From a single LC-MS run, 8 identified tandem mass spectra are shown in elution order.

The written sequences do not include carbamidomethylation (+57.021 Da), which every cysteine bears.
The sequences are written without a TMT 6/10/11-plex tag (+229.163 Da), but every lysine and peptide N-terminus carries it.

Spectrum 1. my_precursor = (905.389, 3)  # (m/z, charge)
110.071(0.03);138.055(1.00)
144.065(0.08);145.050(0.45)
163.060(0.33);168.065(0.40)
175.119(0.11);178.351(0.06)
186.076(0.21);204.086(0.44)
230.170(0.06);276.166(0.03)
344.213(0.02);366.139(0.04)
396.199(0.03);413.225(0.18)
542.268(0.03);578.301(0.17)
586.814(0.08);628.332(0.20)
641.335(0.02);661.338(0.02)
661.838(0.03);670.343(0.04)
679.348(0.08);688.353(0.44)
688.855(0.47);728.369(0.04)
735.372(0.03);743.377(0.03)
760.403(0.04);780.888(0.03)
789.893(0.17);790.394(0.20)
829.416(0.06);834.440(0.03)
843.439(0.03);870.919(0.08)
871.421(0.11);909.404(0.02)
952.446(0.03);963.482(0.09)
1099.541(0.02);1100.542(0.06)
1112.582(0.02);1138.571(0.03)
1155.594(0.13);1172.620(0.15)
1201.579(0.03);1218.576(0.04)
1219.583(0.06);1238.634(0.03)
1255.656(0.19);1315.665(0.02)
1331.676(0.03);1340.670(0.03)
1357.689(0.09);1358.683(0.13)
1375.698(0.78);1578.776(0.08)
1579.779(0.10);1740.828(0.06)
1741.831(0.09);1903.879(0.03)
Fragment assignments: 110.071 [imm H] | 138.055 [oxonium HexNAc fragment] | 144.065 [oxonium HexNAc fragment] | 168.065 [oxonium HexNAc-2H2O] | 175.119 [y1] | 186.076 [oxonium HexNAc-H2O] | 204.086 [oxonium HexNAc] | 230.170 [intact tag] | 276.166 [y2] | 344.213 [b1] | 366.139 [oxonium HexHexNAc] | 396.199 [y3-NH3] | 413.225 [y3] | 542.268 [y4] | 586.814 [Y0(2+)] | 641.335 [y5] | 688.353 [Y1(2+)] | 688.855 [Y1(2+) iso1] | 728.369 [y6] | 743.377 [b5-NH3] | 760.403 [b5] | 789.893 [Y2(2+)] | 790.394 [Y2(2+) iso1] | 829.416 [y7] | 870.919 [Y3(2+)] | 871.421 [Y3(2+) iso1] | 1172.620 [Y0] | 1375.698 [Y1] | 1578.776 [Y2] | 1579.779 [Y2 iso1] | 1740.828 [Y3] | 1741.831 [Y3 iso1]
Peptide: N(HexNAc2Hex7)TSVEHTR isolated at M+1 (prob. 90%)

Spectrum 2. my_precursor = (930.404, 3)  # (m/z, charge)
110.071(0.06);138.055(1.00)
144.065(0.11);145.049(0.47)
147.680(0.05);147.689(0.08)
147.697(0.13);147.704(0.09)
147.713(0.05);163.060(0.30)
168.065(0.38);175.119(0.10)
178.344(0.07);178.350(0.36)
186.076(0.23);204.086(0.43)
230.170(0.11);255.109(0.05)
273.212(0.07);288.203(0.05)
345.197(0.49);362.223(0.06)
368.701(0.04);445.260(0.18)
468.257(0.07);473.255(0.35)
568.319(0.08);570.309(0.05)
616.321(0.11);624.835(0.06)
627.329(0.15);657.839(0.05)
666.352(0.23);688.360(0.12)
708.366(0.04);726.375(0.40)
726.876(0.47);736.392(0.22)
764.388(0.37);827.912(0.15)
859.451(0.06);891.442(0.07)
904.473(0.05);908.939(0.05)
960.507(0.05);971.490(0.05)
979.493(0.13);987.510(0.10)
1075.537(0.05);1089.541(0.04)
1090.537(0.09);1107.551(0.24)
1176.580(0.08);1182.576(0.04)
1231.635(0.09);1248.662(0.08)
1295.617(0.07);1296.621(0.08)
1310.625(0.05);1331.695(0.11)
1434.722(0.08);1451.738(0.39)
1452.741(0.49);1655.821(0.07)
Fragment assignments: 110.071 [imm H] | 138.055 [oxonium HexNAc fragment] | 144.065 [oxonium HexNAc fragment] | 168.065 [oxonium HexNAc-2H2O] | 175.119 [y1] | 186.076 [oxonium HexNAc-H2O] | 204.086 [oxonium HexNAc] | 230.170 [intact tag] | 345.197 [b1] | 445.260 [a2] | 468.257 [y4-NH3] | 473.255 [b2] | 570.309 [b3] | 624.835 [Y0(2+)] | 627.329 [b4] | 726.375 [Y1(2+)] | 726.876 [Y1(2+) iso1] | 736.392 [a5] | 764.388 [b5] | 827.912 [Y2(2+)] | 904.473 [y8] | 908.939 [Y3(2+)] | 960.507 [b7] | 1248.662 [Y0] | 1451.738 [Y1] | 1452.741 [Y1 iso1]
Peptide: DQPGHPVN(HexNAc2Hex7)R (prob. 90%)

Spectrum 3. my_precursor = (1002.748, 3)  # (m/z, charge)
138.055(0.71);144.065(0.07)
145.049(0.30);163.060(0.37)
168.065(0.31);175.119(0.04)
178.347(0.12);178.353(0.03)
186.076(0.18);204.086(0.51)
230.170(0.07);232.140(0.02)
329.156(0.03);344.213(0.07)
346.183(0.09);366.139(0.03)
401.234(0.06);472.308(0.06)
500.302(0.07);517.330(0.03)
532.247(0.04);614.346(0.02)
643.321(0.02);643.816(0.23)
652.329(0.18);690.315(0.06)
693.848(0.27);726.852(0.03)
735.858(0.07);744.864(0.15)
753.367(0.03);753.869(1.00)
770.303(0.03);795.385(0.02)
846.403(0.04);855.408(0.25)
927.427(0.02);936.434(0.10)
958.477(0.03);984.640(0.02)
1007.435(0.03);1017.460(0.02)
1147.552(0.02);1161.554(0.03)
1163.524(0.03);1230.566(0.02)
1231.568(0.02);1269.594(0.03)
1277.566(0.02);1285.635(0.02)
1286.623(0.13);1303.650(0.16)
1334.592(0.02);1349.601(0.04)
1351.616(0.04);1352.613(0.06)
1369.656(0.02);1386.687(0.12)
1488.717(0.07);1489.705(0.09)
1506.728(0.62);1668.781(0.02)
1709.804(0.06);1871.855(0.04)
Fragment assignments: 138.055 [oxonium HexNAc fragment] | 144.065 [oxonium HexNAc fragment] | 168.065 [oxonium HexNAc-2H2O] | 175.119 [y1] | 186.076 [oxonium HexNAc-H2O] | 204.086 [oxonium HexNAc] | 230.170 [intact tag] | 232.140 [y2] | 329.156 [y3-NH3] | 344.213 [b1] | 346.183 [y3] | 366.139 [oxonium HexHexNAc] | 401.234 [b2] | 472.308 [a3] | 500.302 [b3] | 532.247 [y5] | 614.346 [b4] | 652.329 [Y0(2+)] | 690.315 [y7] | 753.869 [Y1(2+)] | 855.408 [Y2(2+)] | 936.434 [Y3(2+)] | 958.477 [b8] | 1017.460 [Y4(2+)] | 1303.650 [Y0] | 1506.728 [Y1] | 1709.804 [Y2] | 1871.855 [Y3]
Peptide: NGVN(HexNAc2Hex8)GTGENGR (prob. 90%)

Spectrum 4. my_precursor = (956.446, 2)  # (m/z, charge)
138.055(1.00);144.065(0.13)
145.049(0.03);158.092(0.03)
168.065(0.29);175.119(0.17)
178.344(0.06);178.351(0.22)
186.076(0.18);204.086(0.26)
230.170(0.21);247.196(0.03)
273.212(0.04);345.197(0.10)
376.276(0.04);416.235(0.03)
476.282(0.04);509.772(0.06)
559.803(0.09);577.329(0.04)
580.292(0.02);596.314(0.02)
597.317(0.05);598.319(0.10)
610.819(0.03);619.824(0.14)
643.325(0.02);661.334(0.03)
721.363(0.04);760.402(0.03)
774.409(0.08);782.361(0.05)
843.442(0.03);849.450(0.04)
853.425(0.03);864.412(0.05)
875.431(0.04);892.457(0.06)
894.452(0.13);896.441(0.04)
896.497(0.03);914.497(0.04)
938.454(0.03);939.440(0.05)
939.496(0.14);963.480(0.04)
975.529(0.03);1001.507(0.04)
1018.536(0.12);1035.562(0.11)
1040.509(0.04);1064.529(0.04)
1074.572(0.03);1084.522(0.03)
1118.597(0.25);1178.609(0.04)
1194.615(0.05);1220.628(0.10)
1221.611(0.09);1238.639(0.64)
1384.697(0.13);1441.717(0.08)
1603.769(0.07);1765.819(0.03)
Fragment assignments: 138.055 [oxonium HexNAc fragment] | 144.065 [oxonium HexNAc fragment] | 158.092 [y1-NH3] | 168.065 [oxonium HexNAc-2H2O] | 175.119 [y1] | 186.076 [oxonium HexNAc-H2O] | 204.086 [oxonium HexNAc] | 230.170 [intact tag] | 345.197 [b1] | 476.282 [y4] | 577.329 [y5] | 619.824 [Y1(2+)] | 643.325 [b4-H2O] | 661.334 [b4] | 721.363 [Y2(2+)] | 760.402 [b5] | 843.442 [b6-H2O] | 1035.562 [Y0] | 1238.639 [Y1] | 1384.697 [Y1+Fuc] | 1441.717 [Y2] | 1603.769 [Y3] | 1765.819 [Y4]
Peptide: DN(HexNAc2Hex2Fuc1)TTVTR (prob. 90%)

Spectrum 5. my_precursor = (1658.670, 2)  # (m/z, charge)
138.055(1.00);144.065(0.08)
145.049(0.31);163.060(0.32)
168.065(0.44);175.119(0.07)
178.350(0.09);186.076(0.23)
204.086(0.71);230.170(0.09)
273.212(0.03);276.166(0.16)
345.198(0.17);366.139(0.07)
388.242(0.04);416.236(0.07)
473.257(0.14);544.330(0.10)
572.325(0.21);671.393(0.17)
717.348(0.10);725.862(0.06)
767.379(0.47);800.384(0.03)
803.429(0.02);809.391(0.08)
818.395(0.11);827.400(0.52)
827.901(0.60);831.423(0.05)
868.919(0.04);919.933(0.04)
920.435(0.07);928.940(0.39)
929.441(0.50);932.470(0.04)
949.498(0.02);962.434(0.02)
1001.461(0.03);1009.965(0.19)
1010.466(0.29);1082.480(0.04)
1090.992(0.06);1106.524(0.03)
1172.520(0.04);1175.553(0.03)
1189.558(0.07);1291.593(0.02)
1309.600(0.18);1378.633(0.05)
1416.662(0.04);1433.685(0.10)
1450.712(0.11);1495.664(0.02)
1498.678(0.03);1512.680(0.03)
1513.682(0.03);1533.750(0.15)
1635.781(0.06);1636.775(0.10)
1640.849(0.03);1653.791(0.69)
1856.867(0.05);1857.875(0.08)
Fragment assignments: 138.055 [oxonium HexNAc fragment] | 144.065 [oxonium HexNAc fragment] | 168.065 [oxonium HexNAc-2H2O] | 175.119 [y1] | 186.076 [oxonium HexNAc-H2O] | 204.086 [oxonium HexNAc] | 230.170 [intact tag] | 276.166 [y2] | 345.198 [b1] | 366.139 [oxonium HexHexNAc] | 388.242 [a2] | 416.236 [b2] | 473.257 [b3] | 544.330 [a4] | 572.325 [b4] | 671.393 [b5] | 725.862 [Y0(2+)] | 803.429 [a6] | 827.400 [Y1(2+)] | 827.901 [Y1(2+) iso1] | 831.423 [b6] | 928.940 [Y2(2+)] | 929.441 [Y2(2+) iso1] | 932.470 [b7] | 1009.965 [Y3(2+)] | 1010.466 [Y3(2+) iso1] | 1090.992 [Y4(2+)] | 1106.524 [y10] | 1175.553 [b9] | 1450.712 [Y0] | 1653.791 [Y1] | 1856.867 [Y2] | 1857.875 [Y2 iso1]
Peptide: DAGVVCTN(HexNAc2Hex9)ETR isolated at M+1 (prob. 90%)

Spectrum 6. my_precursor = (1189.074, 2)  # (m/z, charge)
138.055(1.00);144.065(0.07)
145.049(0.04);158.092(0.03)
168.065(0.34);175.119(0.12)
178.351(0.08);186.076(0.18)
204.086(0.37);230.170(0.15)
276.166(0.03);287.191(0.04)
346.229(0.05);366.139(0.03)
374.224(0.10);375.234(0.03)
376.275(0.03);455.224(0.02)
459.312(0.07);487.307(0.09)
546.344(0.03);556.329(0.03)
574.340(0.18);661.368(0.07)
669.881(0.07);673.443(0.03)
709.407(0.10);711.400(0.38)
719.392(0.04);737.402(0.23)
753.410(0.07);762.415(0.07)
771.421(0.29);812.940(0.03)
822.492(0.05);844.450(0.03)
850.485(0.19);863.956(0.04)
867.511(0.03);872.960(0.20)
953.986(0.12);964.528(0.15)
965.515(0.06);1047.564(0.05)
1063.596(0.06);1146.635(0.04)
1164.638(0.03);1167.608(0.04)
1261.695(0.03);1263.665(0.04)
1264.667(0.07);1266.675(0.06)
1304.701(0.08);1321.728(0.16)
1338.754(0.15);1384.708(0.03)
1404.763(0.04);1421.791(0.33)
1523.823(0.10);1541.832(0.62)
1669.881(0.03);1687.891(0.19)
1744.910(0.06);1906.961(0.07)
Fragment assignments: 138.055 [oxonium HexNAc fragment] | 144.065 [oxonium HexNAc fragment] | 158.092 [y1-NH3] | 168.065 [oxonium HexNAc-2H2O] | 175.119 [y1] | 186.076 [oxonium HexNAc-H2O] | 204.086 [oxonium HexNAc] | 230.170 [intact tag] | 276.166 [y2] | 287.191 [b1] | 346.229 [a2] | 366.139 [oxonium HexHexNAc] | 374.224 [b2] | 375.234 [y3] | 459.312 [a3] | 487.307 [b3] | 546.344 [a4] | 556.329 [b4-H2O] | 574.340 [b4] | 669.881 [Y0(2+)] | 709.407 [a5] | 719.392 [b5-H2O] | 737.402 [b5] | 771.421 [Y1(2+)] | 822.492 [a6] | 844.450 [Y1+Fuc(2+)] | 850.485 [b6] | 872.960 [Y2(2+)] | 953.986 [Y3(2+)] | 964.528 [b7] | 1063.596 [b8] | 1146.635 [b9-H2O] | 1164.638 [b9] | 1338.754 [Y0] | 1541.832 [Y1] | 1687.891 [Y1+Fuc] | 1744.910 [Y2] | 1906.961 [Y3]
Peptide: GSLSYLN(HexNAc2Hex3Fuc1)VTR (prob. 90%)

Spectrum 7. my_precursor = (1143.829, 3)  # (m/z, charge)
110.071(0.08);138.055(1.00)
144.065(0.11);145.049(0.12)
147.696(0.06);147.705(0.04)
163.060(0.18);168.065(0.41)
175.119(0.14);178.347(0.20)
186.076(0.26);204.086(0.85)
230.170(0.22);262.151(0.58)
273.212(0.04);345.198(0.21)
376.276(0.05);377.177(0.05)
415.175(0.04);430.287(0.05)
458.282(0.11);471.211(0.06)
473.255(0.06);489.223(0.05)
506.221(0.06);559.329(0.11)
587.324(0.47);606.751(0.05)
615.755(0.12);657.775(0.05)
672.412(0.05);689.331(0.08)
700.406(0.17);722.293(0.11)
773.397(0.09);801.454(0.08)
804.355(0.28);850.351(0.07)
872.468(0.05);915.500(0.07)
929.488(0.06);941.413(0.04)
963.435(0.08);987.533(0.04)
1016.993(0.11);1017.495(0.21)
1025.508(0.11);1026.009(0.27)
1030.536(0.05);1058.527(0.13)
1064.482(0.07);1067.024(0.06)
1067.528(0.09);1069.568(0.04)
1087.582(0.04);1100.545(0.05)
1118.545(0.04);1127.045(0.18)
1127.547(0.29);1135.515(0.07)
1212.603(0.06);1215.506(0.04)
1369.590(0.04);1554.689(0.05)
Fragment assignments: 138.055 [oxonium HexNAc fragment] | 144.065 [oxonium HexNAc fragment] | 168.065 [oxonium HexNAc-2H2O] | 175.119 [y1] | 186.076 [oxonium HexNAc-H2O] | 204.086 [oxonium HexNAc] | 230.170 [intact tag] | 262.151 [y2] | 345.198 [b1] | 377.177 [y3] | 430.287 [a2] | 458.282 [b2] | 506.221 [y4] | 559.329 [a3] | 587.324 [b3] | 672.412 [a4] | 700.406 [b4] | 722.293 [y6] | 801.454 [b5] | 850.351 [y7] | 915.500 [b6] | 963.435 [y8] | 1025.508 [Y0(2+)] | 1026.009 [Y0(2+) iso1] | 1064.482 [y9] | 1069.568 [b8-H2O] | 1087.582 [b8] | 1127.045 [Y1(2+)] | 1127.547 [Y1(2+) iso1] | 1135.515 [y10]
Peptide: DLEITN(HexNAc2Hex6)ATLQSEEDSR isolated at M+1 (prob. 90%)

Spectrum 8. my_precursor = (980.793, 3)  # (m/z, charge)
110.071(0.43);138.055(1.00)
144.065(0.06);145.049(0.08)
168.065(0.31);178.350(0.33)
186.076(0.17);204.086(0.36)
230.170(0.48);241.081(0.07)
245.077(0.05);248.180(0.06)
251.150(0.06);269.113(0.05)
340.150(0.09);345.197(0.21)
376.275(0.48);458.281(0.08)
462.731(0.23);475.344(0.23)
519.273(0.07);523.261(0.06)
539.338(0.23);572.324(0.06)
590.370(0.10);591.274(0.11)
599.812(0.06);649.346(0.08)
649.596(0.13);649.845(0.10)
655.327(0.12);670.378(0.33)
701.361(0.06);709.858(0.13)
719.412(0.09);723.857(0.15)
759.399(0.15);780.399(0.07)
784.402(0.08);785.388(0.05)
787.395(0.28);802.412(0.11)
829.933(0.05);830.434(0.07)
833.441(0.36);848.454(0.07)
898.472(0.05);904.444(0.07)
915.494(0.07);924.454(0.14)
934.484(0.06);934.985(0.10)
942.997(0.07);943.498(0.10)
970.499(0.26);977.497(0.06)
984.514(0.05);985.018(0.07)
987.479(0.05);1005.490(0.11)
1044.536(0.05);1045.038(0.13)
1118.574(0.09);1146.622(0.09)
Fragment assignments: 110.071 [imm H] | 138.055 [oxonium HexNAc fragment] | 144.065 [oxonium HexNAc fragment] | 168.065 [oxonium HexNAc-2H2O] | 186.076 [oxonium HexNAc-H2O] | 204.086 [oxonium HexNAc] | 230.170 [intact tag] | 251.150 [internal IH] | 345.197 [b1] | 376.275 [y1] | 458.281 [b2] | 539.338 [y2] | 572.324 [b3] | 670.378 [y3] | 701.361 [b4] | 784.402 [b5-H2O] | 785.388 [b5-NH3] | 802.412 [b5] | 833.441 [y4] | 898.472 [b6-NH3] | 915.494 [b6] | 942.997 [Y0(2+)] | 943.498 [Y0(2+) iso1] | 970.499 [y5] | 1044.536 [Y1(2+)] | 1045.038 [Y1(2+) iso1]
Peptide: DLN(HexNAc2Hex4)ETIHYMYK isolated at M+1 (prob. 90%)

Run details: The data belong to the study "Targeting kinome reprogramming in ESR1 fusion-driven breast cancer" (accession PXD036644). The study's record names Homo sapiens and Mus musculus. Cryo-pulverized tumors lysed in 8M urea, LysC/trypsin digested, TMT11 labelled, high-pH RP fractionated (96 to 25 fractions); Fe-NTA phosphopeptide enrichment; Easy-nLC 1200 with Orbitrap Fusion Lumos, HCD. Recorded for this sample: material: patient-derived xenograft tumor; clinical group: ER-positive breast cancer; fraction: 05. The proteins underwent trypsin digestion. Spectra were acquired by HCD fragmentation.